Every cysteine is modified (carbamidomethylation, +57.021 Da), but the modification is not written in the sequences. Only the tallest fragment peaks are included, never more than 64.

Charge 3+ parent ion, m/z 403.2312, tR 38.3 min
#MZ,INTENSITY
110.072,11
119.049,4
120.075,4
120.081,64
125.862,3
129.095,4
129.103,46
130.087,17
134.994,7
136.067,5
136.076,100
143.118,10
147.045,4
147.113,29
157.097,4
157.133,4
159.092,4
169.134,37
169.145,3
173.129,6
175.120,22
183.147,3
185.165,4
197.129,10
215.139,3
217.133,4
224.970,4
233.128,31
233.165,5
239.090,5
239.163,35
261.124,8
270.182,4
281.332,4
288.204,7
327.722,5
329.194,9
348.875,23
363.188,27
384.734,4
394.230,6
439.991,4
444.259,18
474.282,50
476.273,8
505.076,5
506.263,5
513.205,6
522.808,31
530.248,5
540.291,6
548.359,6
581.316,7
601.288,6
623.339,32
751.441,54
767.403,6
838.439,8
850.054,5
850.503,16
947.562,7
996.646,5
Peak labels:
y1	147.113
y3	363.188
y4	476.273
y5	623.339
y6	751.441
y7	850.503
y8	947.562
y8 2+	474.282
y9 2+	522.808
y9 3+	348.875
b2	261.124
y1-H2O	129.103
y1-NH3	130.087
a2	233.128
internal-PV-CO	169.134
internal-PV	197.129
immonium F	120.081
immonium Y	136.076
Sequences that fit:
* YPPVKFLSEK	99%
Share of listed intensity explained: 67%
Protein match: UDP-glucuronic acid decarboxylase 1 (UXS1, Q8NBZ7)
Species: Homo sapiens
Measured neutral mass: 1206.672 Da
Residues the ladder does not order: S8-E9

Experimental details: Taxon: Homo sapiens. The digestion used trypsin. Precursor fragmentation: HCD.